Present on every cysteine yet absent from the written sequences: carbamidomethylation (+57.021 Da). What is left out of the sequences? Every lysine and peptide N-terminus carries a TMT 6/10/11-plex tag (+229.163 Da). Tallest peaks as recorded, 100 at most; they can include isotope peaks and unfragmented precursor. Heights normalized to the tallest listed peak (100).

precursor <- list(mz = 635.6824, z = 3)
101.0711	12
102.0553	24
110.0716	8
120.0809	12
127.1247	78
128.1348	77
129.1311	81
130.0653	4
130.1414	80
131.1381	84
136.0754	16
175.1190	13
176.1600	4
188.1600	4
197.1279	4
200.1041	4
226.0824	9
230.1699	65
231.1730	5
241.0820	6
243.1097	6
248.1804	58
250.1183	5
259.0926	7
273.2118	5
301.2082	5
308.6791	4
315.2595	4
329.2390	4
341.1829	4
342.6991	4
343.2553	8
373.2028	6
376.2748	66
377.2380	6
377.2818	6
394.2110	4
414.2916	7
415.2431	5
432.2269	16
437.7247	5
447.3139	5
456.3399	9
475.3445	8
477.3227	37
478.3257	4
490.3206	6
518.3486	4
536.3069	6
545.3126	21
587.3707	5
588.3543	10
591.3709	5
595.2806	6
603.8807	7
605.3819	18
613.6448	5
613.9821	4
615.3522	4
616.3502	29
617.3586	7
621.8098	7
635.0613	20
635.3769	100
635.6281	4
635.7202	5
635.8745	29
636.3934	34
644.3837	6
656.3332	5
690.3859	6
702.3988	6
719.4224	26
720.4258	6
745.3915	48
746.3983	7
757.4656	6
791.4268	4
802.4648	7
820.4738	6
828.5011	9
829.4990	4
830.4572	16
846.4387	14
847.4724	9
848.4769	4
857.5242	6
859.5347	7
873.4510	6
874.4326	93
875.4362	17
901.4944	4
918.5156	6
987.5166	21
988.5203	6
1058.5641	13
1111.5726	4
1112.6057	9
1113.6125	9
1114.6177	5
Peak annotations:
| m/z | ion |
|---|---|
| 376.2748 | y1 +K |
| 477.3227 | y2 +T |
| 605.3819 | y3 +Q |
| 719.4224 | y4 +N |
| 918.5156 | y6 +AQ |
| 432.2269 | b2 +SD |
| 545.3126 | b3 +L |
| 616.3502 | b4 +A |
| 745.3915 | b5 +E |
| 874.4326 | b6 +E |
| 987.5166 | b7 +L |
| 587.3707 | y3-H2O |
| 588.3543 | y3-NH3 |
| 702.3988 | y4-NH3 |
| 830.4572 | y5-NH3 |
| 415.2431 | y5-H2O 2+ |
| 901.4944 | y6-NH3 |
| 846.4387 | a6 |
| 200.1041 | internal-AQ |
| 241.0820 | internal-EE-H2O |
| 243.1097 | internal-QN |
| 259.0926 | internal-EE |
| 101.0711 | imm. Q |
| 102.0553 | imm. E |
| 230.1699 | cleaved tag |
| 127.1247 | reporter ion |
| 128.1348 | reporter ion |
| 129.1311 | reporter ion |
| 130.1414 | reporter ion |
| 131.1381 | reporter ion |
| 231.1730 | cleaved tag isotope |
| 377.2818 | y1 isotope |
| 478.3257 | y2 isotope |
| 617.3586 | b4 isotope |
| 720.4258 | y4 isotope |
| 746.3983 | b5 isotope |
| 875.4362 | b6 isotope |
| 988.5203 | b7 isotope |
Matches:
1. SDLAEELAQNQTK [99%]
Elemental formula: C75[13C]8H139N19[15N]2O29 | Calculated monoisotopic mass: 1904.0257 Da | Cleavages seen: 10 of 12 | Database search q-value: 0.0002 | Neutral mass: 1904.025 Da | Residues the ladder does not order: S1-D2, A8-Q9

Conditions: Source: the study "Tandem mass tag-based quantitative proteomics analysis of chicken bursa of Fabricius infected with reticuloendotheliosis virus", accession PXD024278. This sample is of Gallus gallus origin. Conditions of this sample: strain: specific-pathogen-free chicken; material: bursa of Fabricius; fraction: 5. The digestion used trypsin. Measured on Q Exactive Plus (HCD).